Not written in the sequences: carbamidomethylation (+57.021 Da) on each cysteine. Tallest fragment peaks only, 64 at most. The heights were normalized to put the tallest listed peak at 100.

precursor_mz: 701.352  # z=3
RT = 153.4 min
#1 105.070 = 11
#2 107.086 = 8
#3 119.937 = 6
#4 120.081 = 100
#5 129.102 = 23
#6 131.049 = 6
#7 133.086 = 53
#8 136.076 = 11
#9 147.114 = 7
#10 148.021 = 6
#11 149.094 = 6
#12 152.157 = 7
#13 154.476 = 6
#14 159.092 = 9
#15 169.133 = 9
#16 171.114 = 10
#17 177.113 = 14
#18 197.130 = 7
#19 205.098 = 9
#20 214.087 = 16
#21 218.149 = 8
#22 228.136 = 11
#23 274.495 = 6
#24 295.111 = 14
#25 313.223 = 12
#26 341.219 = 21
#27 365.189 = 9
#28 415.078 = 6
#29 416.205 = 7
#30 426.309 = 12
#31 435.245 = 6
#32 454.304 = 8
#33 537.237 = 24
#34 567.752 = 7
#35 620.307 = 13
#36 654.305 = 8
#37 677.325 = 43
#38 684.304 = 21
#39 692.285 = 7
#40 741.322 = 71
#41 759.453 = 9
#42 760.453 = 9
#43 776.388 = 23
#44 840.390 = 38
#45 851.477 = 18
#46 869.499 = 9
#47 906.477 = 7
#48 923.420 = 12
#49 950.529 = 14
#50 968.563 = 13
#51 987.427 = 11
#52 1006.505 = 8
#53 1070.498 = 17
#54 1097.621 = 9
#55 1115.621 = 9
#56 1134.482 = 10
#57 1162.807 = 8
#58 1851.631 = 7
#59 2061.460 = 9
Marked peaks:
- y(1)+ +K, 147.114
- y(2)+ +A, 218.149
- y(3)+ +M(ox), 365.189
- y(5)+ +GD, 537.237
- y(6)+ +F, 684.304
- y(7)+ +G, 741.322
- y(8)+ +V, 840.390
- y(9)+ +M(ox), 987.427
- y(10)+ +F, 1134.482
- y(10)++, 567.752
- b(2)+ +IG, 171.114
- b(4)+ +LG, 341.219
- b(5)+ +I, 454.304
- b(8)+ +WQT, 869.499
- b(9)+ +V, 968.563
- b(10)+ +F, 1115.621
- y(1)-H2O+, 129.102
- y(6)-CH4SO+, 620.307
- y(7)-CH4SO+, 677.325
- y(10)-CH4SO+, 1070.498
- b(8)-H2O+, 851.477
- b(9)-H2O+, 950.529
- b(10)-H2O+, 1097.621
- a(4)+, 313.223
- a(5)+, 426.309
- GF internal, 205.098
- GLG internal, 228.136
- FM(ox) internal, 295.111
- F immonium, 120.081
- W immonium, 159.092
Suggested sequence: IGLGIWQTVFM(ox)VGFGDM(ox)AK
Estimated probability: 99%
Alternatives: none found
Modifications: oxidation on M11 and oxidation on M17 | Molecular formula: C97H148N22O26S2 | Explained intensity: 66% | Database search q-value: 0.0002 | Protein match: Citrate/oxoglutarate carrier protein (YHM2, Q04013) | Position in protein: 281-299

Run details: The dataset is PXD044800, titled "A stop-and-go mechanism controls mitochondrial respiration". Sample origin: Saccharomyces cerevisiae. Conditions of this sample: material: mitochondria. Peptides were produced with trypsin as the protease. The mass spectrometer used for acquisition was Orbitrap Exploris 480.